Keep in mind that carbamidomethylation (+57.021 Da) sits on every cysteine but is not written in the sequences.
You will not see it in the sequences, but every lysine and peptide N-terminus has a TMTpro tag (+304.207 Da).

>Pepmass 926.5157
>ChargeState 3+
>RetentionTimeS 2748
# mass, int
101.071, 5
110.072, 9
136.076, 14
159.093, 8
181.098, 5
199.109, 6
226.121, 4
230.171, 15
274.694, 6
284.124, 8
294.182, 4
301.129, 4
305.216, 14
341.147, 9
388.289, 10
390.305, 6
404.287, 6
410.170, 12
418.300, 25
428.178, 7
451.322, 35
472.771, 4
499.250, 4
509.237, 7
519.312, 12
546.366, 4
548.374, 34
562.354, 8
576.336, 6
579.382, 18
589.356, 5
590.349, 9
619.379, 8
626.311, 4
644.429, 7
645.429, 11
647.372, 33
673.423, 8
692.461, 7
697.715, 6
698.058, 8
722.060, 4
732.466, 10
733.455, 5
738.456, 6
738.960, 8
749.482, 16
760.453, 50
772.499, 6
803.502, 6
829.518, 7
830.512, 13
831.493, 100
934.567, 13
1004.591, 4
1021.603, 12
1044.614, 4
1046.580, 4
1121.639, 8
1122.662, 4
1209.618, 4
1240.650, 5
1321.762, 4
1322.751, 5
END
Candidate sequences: {"VDGALAPGEGSVVNWSGQGLQK": "99%"}
Mods: only the fixed ones
Precursor mass error: +8.9 ppm
Intensity explained: 57%
Bond coverage: 12 of 21
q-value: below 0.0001
From protein: Centrosomal protein of 97 kDa (Cep97, Q9CZ62)
Location: 6-27
Observed mass: 2776.525 Da
Order not shown by the fragments: P7-W15, G17-Q18
Fragment assignments: 101.07 = Q immonium | 159.09 = W immonium | 226.12 = int. APG | 284.12 = int. PGE | 301.13 = int. NW | 305.22 = tag ion | 341.15 = int. PGEG | 404.29 = b1 | 428.18 = int. PGEGS | 451.32 = y1 | 519.31 = b2 | 562.35 = y2-NH3 | 576.34 = b3 | 579.38 = y2 | 619.38 = a4 | 647.37 = b4 | 692.46 = y3 | 732.47 = y4-NH3 | 749.48 = y4 | 760.45 = b5 | 803.50 = a6 | 831.49 = b6 | 934.57 = y6 | 1021.60 = y7 | 1240.65 = b11-H2O

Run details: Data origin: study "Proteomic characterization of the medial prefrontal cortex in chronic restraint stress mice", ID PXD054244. The material is from Mus musculus. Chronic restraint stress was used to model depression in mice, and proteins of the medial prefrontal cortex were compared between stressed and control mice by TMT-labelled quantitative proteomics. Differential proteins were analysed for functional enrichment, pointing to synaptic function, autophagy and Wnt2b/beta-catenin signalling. Conditions of this sample: material: medial prefrontal cortex. The protein sample was treated with trypsin for digestion. Mass spectrometer used: Orbitrap Fusion Lumos.